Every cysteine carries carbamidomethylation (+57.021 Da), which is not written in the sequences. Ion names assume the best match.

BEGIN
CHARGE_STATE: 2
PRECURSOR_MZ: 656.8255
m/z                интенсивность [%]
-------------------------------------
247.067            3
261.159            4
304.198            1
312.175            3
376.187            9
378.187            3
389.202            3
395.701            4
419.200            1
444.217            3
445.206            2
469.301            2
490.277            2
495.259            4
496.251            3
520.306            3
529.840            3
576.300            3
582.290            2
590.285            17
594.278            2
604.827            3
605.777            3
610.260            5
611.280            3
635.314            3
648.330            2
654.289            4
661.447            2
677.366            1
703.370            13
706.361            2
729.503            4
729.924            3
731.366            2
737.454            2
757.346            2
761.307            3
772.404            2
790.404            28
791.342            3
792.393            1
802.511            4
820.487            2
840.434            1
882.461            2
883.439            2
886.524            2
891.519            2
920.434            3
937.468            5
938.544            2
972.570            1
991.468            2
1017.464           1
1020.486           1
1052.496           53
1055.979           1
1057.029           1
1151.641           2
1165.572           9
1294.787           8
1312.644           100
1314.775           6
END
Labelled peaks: [(312.175, "y2"), (590.285, "y4"), (703.370, "y5"), (790.404, "y6"), (395.701, "y6(2+)"), (937.468, "y7"), (1052.496, "y8"), (1165.572, "y9"), (261.159, "b2"), (376.187, "b3"), (920.434, "y7-NH3"), (1312.644, "precursor"), (495.259, "internal FSLF")]
Top hit: FLDFSLFMHR (prob. 99%)
PTMs: none
Chemical formula: C63H89N15O14S
Monoisotopic mass: 1311.6434 Da
Error: -5.3 ppm
Explained intensity: 67%
Species: Mus musculus
Order not shown by the fragments: F7-M8, H9-R10

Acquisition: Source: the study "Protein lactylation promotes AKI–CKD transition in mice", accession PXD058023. Sample from Mus musculus. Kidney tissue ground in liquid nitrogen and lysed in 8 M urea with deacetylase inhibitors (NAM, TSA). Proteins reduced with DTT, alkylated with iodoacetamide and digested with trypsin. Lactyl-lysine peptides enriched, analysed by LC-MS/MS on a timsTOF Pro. Sample details: material: kidney. Digestion was done with trypsin. MS instrument: timsTOF Pro. Fragment m/z values are singly charged equivalents where a charge could be assigned, and as recorded otherwise.